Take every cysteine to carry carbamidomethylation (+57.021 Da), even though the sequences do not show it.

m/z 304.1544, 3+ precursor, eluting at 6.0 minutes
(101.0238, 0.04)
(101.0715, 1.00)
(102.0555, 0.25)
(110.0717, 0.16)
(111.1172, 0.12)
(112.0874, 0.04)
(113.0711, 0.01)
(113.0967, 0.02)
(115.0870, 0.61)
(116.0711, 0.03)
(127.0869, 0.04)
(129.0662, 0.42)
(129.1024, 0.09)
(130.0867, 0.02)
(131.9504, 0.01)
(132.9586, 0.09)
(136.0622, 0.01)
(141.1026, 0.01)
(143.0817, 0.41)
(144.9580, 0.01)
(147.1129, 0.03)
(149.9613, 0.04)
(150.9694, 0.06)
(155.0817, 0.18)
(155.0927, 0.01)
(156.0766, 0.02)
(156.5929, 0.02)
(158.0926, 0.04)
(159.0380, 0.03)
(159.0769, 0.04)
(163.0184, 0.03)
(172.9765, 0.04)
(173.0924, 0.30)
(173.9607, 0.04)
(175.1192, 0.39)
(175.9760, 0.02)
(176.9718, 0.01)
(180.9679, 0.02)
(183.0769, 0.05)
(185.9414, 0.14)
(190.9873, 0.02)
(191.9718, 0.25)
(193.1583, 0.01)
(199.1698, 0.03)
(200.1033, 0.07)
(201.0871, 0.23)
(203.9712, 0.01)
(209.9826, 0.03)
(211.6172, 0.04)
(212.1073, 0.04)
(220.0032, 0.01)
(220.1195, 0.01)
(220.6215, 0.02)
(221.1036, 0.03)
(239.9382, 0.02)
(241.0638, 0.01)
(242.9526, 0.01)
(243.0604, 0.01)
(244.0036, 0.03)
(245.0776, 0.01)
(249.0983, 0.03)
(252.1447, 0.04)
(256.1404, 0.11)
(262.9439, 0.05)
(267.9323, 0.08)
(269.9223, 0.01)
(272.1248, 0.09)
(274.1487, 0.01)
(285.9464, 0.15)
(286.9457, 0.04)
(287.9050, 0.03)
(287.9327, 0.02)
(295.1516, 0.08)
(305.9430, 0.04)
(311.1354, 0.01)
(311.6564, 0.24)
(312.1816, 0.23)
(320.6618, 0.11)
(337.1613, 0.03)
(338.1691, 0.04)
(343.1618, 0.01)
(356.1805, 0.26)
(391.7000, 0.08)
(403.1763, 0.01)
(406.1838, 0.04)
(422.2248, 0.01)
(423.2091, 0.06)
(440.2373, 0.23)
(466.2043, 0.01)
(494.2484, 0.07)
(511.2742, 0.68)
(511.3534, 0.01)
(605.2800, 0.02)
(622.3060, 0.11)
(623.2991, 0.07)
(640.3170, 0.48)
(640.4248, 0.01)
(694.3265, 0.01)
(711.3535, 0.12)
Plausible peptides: {"GAAAEAQHR": "confident, 99%"}
Modified residues: none; Intensity explained: 74%; Observed mass: 909.441 Da; Order taken from the database: G1-A2
Marked peaks:
175.1192 y1
312.1816 y2
156.5929 y2^2+
440.2373 y3
220.6215 y3^2+
511.2742 y4
256.1404 y4^2+
640.3170 y5
320.6618 y5^2+
711.3535 y6
356.1805 y6^2+
391.7000 y7^2+
129.0662 b2
200.1033 b3
158.0926 y1-NH3
295.1516 y2-NH3
422.2248 y3-H2O
423.2091 y3-NH3
212.1073 y3-NH3^2+
494.2484 y4-NH3
622.3060 y5-H2O
311.6564 y5-H2O^2+
694.3265 y6-NH3
101.0715 a2
115.0870 AA-CO internal
143.0817 AA internal
173.0924 AE-CO internal
183.0769 AE-H2O internal
201.0871 AE internal
272.1248 AAE internal
337.1613 AQH internal
343.1618 AAAE internal
466.2043 EAQH internal
102.0555 immonium E
110.0717 immonium H
112.0874 immonium R-NH3

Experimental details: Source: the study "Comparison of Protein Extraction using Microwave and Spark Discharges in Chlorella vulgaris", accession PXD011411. Species sampled: Chlorella vulgaris. Experimental condition: material: whole cells; treatment: spark discharge; extract: pellet; time: directly processed. Protein digestion was performed with trypsin. MS instrument: Q Exactive | fragmentation: HCD.